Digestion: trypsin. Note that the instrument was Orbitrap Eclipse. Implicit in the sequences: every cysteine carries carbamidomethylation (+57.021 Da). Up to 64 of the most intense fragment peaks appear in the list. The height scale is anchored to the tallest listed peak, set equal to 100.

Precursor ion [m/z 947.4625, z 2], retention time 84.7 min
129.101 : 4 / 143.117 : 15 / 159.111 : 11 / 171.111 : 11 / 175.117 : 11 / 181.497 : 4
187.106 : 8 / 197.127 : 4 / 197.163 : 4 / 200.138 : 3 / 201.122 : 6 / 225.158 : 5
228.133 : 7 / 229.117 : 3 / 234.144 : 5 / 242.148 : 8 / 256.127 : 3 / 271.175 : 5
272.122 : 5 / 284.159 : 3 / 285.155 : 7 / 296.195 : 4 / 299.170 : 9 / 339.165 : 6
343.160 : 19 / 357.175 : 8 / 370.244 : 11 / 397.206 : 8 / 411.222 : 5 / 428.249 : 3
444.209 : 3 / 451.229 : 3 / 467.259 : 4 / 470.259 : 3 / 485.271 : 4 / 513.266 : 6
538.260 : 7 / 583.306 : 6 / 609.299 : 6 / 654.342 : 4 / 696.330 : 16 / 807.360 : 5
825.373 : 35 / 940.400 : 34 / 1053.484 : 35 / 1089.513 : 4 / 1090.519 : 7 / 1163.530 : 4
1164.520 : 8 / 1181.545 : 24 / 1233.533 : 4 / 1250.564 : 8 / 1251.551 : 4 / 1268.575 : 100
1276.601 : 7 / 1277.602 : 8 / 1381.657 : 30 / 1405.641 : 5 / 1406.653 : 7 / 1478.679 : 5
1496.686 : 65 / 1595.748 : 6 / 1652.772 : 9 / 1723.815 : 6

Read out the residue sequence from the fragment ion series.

Neutral precursor mass: 1892.910 Da, from m/z 947.4625 at charge 2+.

y ions read from the C-terminal end; the starting point is water plus a proton (19.018):
y1 175.117: +156.099 = R
y3 451.229: +276.112 = a gap, perhaps E + F
y4 538.260: +87.031 = S
y5 609.299: +71.039 = A
y6 696.330: +87.031 = S
y7 825.373: +129.043 = E
y8 940.400: +115.027 = D
y9 1053.484: +113.084 = L/I
y10 1181.545: +128.061 = Q
y11 1268.575: +87.030 = S
y12 1381.657: +113.082 = L/I
y13 1496.686: +115.029 = D
y14 1595.748: +99.062 = V
y15 1652.772: +57.024 = G
y16 1723.815: +71.043 = A
Delta mass, final y ion to intact peptide (MH+): 170.10 = a gap, perhaps A + V, or G + L/I

Beginning at a proton (1.007), read the b ions from the N-terminus:
b2 171.111: +170.104 = a gap, perhaps A + V, or G + L/I
b3 242.148: +71.037 = A
b4 299.170: +57.022 = G
b6 513.266: +214.096 = a gap, perhaps D + V

From these steps alone: (170.104 Da)AGVDLSQLDESAS(276.112 Da)R. Each L may be isoleucine.

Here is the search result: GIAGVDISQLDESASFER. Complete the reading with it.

GI weighs 170.106, for the gap of 170.104.
FE weighs 276.111, for the gap of 276.112.
Calculated mass 1892.912 Da; observed 1892.910 Da.

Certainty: confident, 99%
Ion assignments:
143.117 → a2
171.111 → b2
175.117 → y1
201.122 → internal IS
228.133 → internal AGV
229.117 → internal DI
242.148 → b3
271.175 → a4
272.122 → internal GVD
299.170 → b4
343.160 → internal AGVD
357.175 → internal QLD
444.209 → internal DISQ
451.229 → y3
485.271 → a6
513.266 → b6
538.260 → y4
609.299 → y5
696.330 → y6
807.360 → y7-H2O
825.373 → y7
940.400 → y8
1053.484 → y9
1163.530 → y10-H2O
1164.520 → y10-NH3
1181.545 → y10
1250.564 → y11-H2O
1251.551 → y11-NH3
1268.575 → y11
1381.657 → y12
1478.679 → y13-H2O
1496.686 → y13
1595.748 → y14
1652.772 → y15
1723.815 → y16
Further peaks fit a co-eluting peptide: SVSTLEWSNSFASVYSK (2+, m/z 946.46): b2 187.106, y2 234.144, y3 397.206, y5 583.306, y6 654.342, y10 1089.513